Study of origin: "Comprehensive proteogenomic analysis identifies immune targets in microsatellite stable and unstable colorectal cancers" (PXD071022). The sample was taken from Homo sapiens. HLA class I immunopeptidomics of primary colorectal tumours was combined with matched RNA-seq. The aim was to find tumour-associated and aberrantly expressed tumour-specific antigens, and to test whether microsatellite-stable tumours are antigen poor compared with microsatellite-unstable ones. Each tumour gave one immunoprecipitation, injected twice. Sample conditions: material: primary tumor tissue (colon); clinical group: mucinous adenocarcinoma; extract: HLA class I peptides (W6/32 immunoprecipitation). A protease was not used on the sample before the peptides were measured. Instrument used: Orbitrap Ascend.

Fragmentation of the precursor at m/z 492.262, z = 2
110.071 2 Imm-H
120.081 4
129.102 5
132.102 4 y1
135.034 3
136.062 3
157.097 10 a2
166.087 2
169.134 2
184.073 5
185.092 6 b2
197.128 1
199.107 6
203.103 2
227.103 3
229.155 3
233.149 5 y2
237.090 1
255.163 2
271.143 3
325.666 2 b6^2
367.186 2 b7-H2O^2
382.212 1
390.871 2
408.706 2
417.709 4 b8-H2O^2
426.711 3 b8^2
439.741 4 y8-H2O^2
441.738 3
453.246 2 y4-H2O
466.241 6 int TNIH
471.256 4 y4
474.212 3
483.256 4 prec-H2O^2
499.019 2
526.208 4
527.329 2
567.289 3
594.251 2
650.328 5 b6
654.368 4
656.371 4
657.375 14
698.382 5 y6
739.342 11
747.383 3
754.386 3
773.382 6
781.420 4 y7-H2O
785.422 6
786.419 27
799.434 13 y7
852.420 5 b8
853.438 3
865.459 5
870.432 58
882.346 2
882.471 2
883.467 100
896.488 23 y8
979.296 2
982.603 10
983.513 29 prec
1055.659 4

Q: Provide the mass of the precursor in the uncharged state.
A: Taking the proton mass 1.00728 off the m/z and then multiplying by 2 gives 982.509 Da.

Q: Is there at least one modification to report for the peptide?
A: No reportable modification.

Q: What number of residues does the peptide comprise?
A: Number of residues: 9.

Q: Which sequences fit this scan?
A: SPTNIHTTL - 99%

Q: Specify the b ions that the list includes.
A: b2, b6 and b8.